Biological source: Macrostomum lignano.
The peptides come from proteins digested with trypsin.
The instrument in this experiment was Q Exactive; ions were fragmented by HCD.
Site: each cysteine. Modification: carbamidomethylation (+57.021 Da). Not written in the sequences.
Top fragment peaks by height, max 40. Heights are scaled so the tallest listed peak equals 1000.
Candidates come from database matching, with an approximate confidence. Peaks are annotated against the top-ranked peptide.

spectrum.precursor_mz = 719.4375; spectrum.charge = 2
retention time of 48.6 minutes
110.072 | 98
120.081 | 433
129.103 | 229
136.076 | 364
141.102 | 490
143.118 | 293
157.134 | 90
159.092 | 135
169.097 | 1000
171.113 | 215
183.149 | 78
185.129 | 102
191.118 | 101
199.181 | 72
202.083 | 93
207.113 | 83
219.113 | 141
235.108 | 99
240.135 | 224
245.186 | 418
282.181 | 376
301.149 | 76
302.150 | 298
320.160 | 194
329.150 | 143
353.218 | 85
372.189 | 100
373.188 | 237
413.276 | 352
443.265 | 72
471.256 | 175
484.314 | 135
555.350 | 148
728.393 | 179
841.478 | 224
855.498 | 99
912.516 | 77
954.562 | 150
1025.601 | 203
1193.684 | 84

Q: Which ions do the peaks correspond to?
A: 245.186 y2, 413.276 y4, 484.314 y5, 171.113 b2, 372.189 b4, 471.256 b5, 728.393 b7, 841.478 b8, 954.562 b9, 1025.601 b10, 1193.684 b12, 240.135 b3-H2O, 143.118 a2, 282.181 int. IAP, 301.149 int. VSN, 353.218 int. IAPA

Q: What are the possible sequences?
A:
1) AVSNVKEIIAPALL	0.99

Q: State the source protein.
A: Enolase (A0A1I8GJC7), residues 64 to 77 (not unique: other genes encoding it, 2).

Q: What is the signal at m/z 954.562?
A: It is b9 at m/z 954.562: the first 9 residues (AVSNVKEII), charge 1+.

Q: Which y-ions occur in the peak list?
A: y2, y4 and y5.